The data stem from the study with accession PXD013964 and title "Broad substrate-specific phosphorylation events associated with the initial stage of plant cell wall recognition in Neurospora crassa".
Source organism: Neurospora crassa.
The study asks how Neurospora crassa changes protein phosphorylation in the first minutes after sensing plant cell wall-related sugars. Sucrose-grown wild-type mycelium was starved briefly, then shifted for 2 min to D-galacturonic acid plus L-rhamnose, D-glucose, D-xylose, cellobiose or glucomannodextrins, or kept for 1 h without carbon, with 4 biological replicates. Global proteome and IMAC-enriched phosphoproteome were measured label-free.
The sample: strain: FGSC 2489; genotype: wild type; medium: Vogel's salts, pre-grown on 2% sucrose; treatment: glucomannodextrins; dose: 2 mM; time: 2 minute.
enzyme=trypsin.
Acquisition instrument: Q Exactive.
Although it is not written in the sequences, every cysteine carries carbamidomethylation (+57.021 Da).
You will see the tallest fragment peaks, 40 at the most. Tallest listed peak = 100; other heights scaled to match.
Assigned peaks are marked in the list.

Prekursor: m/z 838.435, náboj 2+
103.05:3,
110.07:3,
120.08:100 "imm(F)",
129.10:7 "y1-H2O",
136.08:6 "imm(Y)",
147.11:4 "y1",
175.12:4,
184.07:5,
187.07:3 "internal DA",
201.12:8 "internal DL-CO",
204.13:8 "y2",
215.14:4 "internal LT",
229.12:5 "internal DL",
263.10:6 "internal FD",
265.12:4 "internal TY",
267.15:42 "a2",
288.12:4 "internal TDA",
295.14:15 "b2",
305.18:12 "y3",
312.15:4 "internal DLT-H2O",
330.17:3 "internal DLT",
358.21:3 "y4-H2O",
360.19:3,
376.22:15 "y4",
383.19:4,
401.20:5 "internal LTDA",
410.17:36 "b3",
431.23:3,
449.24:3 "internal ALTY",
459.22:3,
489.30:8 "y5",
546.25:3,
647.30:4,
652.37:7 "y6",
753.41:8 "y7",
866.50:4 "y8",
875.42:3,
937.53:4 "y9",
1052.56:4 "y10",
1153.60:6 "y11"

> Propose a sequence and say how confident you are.
FFDLTDALTYIATGK (99%)

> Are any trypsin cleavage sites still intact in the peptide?
None were missed.

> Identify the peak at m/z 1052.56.
What appears at m/z 1052.56 is y10, namely the last 10 residues (DALTYIATGK), charge 1+.